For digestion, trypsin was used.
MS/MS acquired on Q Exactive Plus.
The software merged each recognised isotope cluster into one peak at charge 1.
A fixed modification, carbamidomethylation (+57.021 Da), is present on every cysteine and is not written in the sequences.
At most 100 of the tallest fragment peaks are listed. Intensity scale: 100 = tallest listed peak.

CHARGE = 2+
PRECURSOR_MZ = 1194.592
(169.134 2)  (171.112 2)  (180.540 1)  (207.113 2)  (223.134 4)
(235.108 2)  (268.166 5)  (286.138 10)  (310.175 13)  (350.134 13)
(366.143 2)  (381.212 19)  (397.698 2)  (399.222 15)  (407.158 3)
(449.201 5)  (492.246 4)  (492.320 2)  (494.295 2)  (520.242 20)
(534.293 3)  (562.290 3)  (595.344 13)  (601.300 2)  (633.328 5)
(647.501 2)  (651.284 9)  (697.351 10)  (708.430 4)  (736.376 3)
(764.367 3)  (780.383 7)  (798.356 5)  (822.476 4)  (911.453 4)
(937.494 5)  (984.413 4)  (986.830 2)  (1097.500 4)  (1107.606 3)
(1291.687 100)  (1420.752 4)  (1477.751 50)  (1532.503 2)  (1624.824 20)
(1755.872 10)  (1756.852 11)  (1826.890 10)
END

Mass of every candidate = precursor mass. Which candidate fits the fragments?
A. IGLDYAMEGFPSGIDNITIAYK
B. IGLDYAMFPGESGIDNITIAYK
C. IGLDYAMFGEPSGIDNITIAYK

Option C, IGLDYAMFGEPSGIDNITIAYK. The number of matched b and y ions is 18 for A, 17 for B and 20 for C.

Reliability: near certain, 98%
Fragment annotation: [(310.175, "y2"), (381.212, "y3"), (494.295, "y4"), (595.344, "y5"), (708.430, "y6"), (822.476, "y7"), (937.494, "y8"), (1107.606, "y10"), (1291.687, "y12"), (1420.752, "y13"), (1477.751, "y14"), (1624.824, "y15"), (1755.872, "y16"), (1826.890, "y17"), (171.112, "b2"), (399.222, "b4"), (562.290, "b5"), (633.328, "b6"), (764.367, "b7"), (1097.500, "b10"), (534.293, "a5"), (207.113, "int YA-CO"), (235.108, "int YA"), (286.138, "int GLD"), (350.134, "int DYA"), (449.201, "int GLDY")]